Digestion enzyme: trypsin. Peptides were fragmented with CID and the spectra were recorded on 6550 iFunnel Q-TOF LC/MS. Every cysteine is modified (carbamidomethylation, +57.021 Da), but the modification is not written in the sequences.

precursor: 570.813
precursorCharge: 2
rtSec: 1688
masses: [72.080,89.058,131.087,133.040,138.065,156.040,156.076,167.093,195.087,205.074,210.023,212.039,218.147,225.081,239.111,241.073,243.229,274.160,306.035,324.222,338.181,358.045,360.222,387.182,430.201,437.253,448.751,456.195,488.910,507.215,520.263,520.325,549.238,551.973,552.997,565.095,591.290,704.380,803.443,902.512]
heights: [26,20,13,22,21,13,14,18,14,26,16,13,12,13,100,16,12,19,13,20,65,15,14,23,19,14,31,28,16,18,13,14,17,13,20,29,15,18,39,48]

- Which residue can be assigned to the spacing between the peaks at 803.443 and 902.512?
  They sit 99.069 apart, and that matches valine (V) (residue mass 99.068).

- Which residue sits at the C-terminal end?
  It is lysine (K).

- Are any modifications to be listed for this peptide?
  No, there is none to report.

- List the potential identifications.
  THVVLACVNK (confidence 0.99)

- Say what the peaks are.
  72.080 is imm(V), 239.111 is b2+, 338.181 is b3+, 360.222 is y3+, 437.253 is b4+, 520.263 is y4+, 591.290 is y5+, 704.380 is y6+, 803.443 is y7+, 902.512 is y8+

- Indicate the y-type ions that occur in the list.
  y3, y4, y5, y6, y7 and y8.

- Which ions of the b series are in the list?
  b2, b3 and b4.